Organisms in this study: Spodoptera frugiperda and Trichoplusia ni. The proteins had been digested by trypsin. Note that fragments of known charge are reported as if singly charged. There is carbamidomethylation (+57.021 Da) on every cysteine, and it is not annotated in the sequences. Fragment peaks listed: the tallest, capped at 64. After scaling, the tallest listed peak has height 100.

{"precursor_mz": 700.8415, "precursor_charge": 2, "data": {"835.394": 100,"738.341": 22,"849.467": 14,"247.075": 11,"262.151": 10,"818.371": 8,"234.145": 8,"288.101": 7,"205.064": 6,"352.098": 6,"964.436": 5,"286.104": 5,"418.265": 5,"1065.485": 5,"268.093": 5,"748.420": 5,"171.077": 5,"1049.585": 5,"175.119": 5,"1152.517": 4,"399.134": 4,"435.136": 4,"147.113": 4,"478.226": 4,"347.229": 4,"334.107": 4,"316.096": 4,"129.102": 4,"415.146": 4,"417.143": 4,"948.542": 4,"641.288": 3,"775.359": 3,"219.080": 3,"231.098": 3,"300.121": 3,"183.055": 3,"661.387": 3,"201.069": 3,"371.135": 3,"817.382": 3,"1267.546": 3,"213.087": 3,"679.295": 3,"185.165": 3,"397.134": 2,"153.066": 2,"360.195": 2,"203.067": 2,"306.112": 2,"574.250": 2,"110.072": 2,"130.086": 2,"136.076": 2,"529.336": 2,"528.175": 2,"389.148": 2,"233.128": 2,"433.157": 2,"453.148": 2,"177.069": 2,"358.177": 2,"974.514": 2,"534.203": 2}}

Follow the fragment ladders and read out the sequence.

A neutral mass of 1399.668 Da follows from the precursor at m/z 700.8415 with charge 2+.

y series, read from the C-terminus, beginning at water plus a proton (19.018):
y1 147.113: +128.095 = K
y2 234.145: +87.032 = S
y3 347.229: +113.084 = L/I
y4 418.265: +71.036 = A
y? 661.387: +243.122 = a mass that would fit D + K, or R + S
y? 748.420: +87.033 = S
y? 849.467: +101.047 = T
y? 948.542: +99.075 = V
y? 1049.585: +101.043 = T
Gap between the last y ion and the whole peptide (MH+): 351.09 = a stretch that the mass alone does not identify

b series from the N-terminal end, starting value H+ (1.007):
b2 205.064: +204.057 = a mass that would fit G + M(+15.99)
b3 352.098: +147.034 = M(+15.99)
b4 453.148: +101.050 = T

What the steps support is {204.057}M(+15.99)TVTS{243.122}ALSK; they leave the rest open. I and L are not distinguished.

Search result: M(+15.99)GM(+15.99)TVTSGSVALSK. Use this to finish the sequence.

204.057 = M(+15.99)G (calculated 204.057)
243.122 = GSV (calculated 243.122)
The peptide's calculated mass is 1399.669 Da.

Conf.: 99%
Fragment matches:
129.102  y1-H2O
130.086  y1-NH3
147.113  y1
177.069  a2
205.064  b2
234.145  y2
288.101  b3-CH4SO
306.112  int(GM(+15.99)T)
347.229  y3
352.098  b3
389.148  b4-CH4SO
418.265  y4
435.136  b4-H2O
453.148  b4
534.203  b5-H2O
661.387  y7
748.420  y8
849.467  y9
948.542  y10
1049.585  y11